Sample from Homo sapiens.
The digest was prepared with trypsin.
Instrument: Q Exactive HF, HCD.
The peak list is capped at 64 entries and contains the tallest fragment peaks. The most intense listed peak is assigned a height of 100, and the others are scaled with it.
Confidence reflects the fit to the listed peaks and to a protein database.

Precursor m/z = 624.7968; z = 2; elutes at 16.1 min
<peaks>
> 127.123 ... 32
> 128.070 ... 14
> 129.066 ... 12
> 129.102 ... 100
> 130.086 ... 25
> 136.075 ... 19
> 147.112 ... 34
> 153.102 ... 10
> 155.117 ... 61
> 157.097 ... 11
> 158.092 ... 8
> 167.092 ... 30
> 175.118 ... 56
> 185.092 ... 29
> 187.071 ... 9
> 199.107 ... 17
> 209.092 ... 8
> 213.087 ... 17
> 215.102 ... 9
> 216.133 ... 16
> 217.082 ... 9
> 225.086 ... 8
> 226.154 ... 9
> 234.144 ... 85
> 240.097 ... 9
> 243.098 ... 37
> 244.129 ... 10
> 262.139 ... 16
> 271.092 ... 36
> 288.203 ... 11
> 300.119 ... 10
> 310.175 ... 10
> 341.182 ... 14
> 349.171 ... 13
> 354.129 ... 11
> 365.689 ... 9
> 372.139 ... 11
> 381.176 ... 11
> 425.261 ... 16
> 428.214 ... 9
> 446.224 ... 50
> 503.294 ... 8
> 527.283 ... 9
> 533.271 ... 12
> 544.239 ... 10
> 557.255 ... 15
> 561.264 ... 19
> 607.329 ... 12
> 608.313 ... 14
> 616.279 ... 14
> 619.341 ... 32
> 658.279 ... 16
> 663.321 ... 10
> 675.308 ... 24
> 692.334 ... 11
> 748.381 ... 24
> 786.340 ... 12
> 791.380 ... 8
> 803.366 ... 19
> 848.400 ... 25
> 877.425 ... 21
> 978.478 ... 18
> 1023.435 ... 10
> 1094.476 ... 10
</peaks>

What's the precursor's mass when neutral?
That works out to 1247.579 Da: (m/z − 1.00728) × 2.

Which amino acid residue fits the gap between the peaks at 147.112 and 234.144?
With a residue mass of 87.032, serine (S) matches the gap of 87.032.

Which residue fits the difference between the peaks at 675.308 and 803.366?
The spacing of 128.058 matches glutamine (Q), whose residue mass is 128.059.

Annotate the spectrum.
147.112 (y1 +K); 234.144 (y2 +S); 349.171 (y3 +D); 446.224 (y4 +P); 1023.435 (y9); 1094.476 (y10 +A); 155.117 (b1 +(+26)-K); 226.154 (b2 +A); 341.182 (b3 +D); 561.264 (b5 +GY); 675.308 (b6 +N); 803.366 (b7 +Q); 129.102 (y1-H2O); 130.086 (y1-NH3); 216.133 (y2-H2O); 428.214 (y4-H2O); 557.255 (y5-NH3); 381.176 (b4-NH3); 544.239 (b5-NH3); 658.279 (b6-NH3); 786.340 (b7-NH3); 127.123 (a1); 533.271 (a5); 616.279 (p-NH3++); 185.092 (internal PD-CO); 187.071 (internal AD); 213.087 (internal PD); 300.119 (internal PDS); 136.075 (imm. Y)

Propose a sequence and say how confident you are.
(+26)-KADGYNQPDSK (0.90)